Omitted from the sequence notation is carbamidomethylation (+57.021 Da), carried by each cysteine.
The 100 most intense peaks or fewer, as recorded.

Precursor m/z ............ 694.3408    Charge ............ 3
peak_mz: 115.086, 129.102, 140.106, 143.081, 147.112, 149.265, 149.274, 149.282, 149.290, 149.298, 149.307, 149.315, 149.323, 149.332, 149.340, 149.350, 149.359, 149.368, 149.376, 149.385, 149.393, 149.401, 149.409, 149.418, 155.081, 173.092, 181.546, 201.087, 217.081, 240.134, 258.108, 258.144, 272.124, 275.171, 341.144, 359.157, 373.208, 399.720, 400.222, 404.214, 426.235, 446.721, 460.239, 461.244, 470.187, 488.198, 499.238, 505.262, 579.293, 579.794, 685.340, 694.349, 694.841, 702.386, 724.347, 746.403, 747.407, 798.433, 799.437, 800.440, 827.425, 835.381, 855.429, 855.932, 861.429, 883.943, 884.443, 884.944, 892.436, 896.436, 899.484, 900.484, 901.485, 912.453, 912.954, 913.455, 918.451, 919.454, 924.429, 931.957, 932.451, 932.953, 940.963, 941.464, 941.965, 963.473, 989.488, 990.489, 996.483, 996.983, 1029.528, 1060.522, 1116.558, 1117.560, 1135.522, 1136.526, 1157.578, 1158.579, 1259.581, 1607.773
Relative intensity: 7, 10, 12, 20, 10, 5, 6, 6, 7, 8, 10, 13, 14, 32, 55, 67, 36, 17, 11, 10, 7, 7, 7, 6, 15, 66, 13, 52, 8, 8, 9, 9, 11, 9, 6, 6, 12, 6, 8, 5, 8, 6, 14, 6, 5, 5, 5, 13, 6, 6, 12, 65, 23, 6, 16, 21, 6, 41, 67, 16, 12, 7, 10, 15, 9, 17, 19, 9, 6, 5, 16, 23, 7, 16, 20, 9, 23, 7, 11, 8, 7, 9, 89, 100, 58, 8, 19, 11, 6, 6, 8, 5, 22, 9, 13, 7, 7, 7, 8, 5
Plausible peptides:
#1 AEGGGGGGRPGAPAAGDGK(+56.03)TEQK | 0.80
Marked peaks: 147.112 [y1], 275.171 [y2], 404.214 [y3], 505.262 [y4], 746.403 [y6], 861.429 [y7], 918.451 [y8], 989.488 [y9], 1060.522 [y10], 1157.578 [y11], 579.293 [y11^2+], 855.429 [y18^2+], 883.943 [y19^2+], 912.453 [y20^2+], 940.963 [y21^2+], 201.087 [b2], 258.108 [b3], 924.429 [b12], 129.102 [y1-H2O], 258.144 [y2-NH3], 931.957 [y21-H2O^2+], 996.483 [y22-H2O^2+], 835.381 [b11-H2O], 173.092 [a2], 896.436 [a12], 240.134 [internal APA], 341.144 [internal TEQ-H2O], 359.157 [internal TEQ], 579.794 [y11^2+ iso1], 747.407 [y6 iso1], 855.932 [y18^2+ iso1], 884.443 [y19^2+ iso1], 884.944 [y19^2+ iso2], 912.954 [y20^2+ iso1], 913.455 [y20^2+ iso2], 919.454 [y8 iso1], 932.451 [y21-H2O^2+ iso1], 932.953 [y21-H2O^2+ iso2], 941.464 [y21^2+ iso1], 941.965 [y21^2+ iso2], 990.489 [y9 iso1], 996.983 [y22-H2O^2+ iso1], 1158.579 [y11 iso1]

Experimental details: Organisms in this study: Escherichia coli and Homo sapiens. Experimental condition: strain: A549; material: cells; treatment: 4% formaldehyde fixation; dose: 1 mM labeling reagent; time: 30 min labeling; medium: Ham's F-12K with 10% FBS. The peptides come from proteins digested with trypsin. Run on Orbitrap Eclipse, fragmented with HCD.